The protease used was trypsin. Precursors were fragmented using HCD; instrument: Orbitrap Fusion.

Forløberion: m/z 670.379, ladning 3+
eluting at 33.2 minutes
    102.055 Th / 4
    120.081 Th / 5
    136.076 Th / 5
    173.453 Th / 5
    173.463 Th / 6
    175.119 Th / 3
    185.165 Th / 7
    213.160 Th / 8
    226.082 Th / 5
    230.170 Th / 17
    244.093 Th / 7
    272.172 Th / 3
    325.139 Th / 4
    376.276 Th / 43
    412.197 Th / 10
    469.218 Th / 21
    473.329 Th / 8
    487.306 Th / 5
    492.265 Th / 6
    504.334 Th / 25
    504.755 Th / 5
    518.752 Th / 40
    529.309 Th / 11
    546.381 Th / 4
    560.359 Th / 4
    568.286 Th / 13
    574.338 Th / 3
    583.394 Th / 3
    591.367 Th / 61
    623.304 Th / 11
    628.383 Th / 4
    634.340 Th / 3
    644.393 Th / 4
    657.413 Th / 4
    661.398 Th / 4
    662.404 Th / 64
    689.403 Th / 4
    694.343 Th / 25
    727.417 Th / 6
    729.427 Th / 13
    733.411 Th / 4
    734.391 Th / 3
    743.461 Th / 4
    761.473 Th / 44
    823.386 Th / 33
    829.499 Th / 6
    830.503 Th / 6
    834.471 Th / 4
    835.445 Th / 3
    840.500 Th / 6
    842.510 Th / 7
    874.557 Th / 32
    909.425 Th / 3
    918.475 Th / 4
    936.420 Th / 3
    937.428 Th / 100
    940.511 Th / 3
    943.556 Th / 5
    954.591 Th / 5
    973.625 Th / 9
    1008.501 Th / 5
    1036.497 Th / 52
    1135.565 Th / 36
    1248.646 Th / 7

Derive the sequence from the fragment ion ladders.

The neutral mass is 2008.115 Da for the 3+ precursor at m/z 670.379.

From the C-terminus, the y series, with water plus one proton (19.018) as its origin:
y1 376.276: +357.258 = K(+229.16)
y2 504.334: +128.058 = Q
y3 591.367: +87.033 = S
y4 662.404: +71.037 = A
y5 761.473: +99.069 = V
y6 874.557: +113.084 = L/I
y7 973.625: +99.068 = V
Interval from the last y ion to the full peptide (MH+): 1035.50 = a gap (residues unknown)

Here is the b series, read from the N-terminus and starting from a proton (1.007):
b2 492.265: +491.258 = maybe D + F, or M + M, after taking off the terminal +229.16; order not shown
b3 623.304: +131.039 = M
b4 694.343: +71.039 = A
b5 823.386: +129.043 = E
b6 937.428: +114.042 = N
b7 1036.497: +99.069 = V
b8 1135.565: +99.068 = V
b9 1248.646: +113.081 = L/I

These steps get as far as [491.258]MAENVVLVASQK[TMT6plex], leaving the gaps open. L stands for leucine or isoleucine, which have the same mass.

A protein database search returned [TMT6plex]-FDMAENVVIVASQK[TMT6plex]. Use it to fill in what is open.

491.258 Da is [TMT6plex]-FD, whose residues add up to 491.258.
Total: 2008.107 Da calculated, 2008.115 Da from the precursor.

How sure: very high
Ion assignments: {"y1": 376.276, "y2": 504.334, "y3": 591.367, "y4": 662.404, "y5": 761.473, "y6": 874.557, "y7": 973.625, "b2": 492.265, "b3": 623.304, "b4": 694.343, "b5": 823.386, "b6": 937.428, "b7": 1036.497, "b8": 1135.565, "b9": 1248.646, "y3-NH3": 574.338, "y4-H2O": 644.393, "y5-H2O": 743.461, "a7": 1008.501, "internal VI-CO": 185.165, "internal VI": 213.160, "internal EN-H2O": 226.082, "internal EN": 244.093, "immonium E": 102.055, "immonium F": 120.081, "cleaved tag": 230.170}
Likely also present: [TMT6plex]-VPVSDLLLSYESPK[TMT6plex], charge 3, m/z 669.06; its peaks: y2 473.329, y3 560.359, y4 689.403, b5 727.417, b6 840.500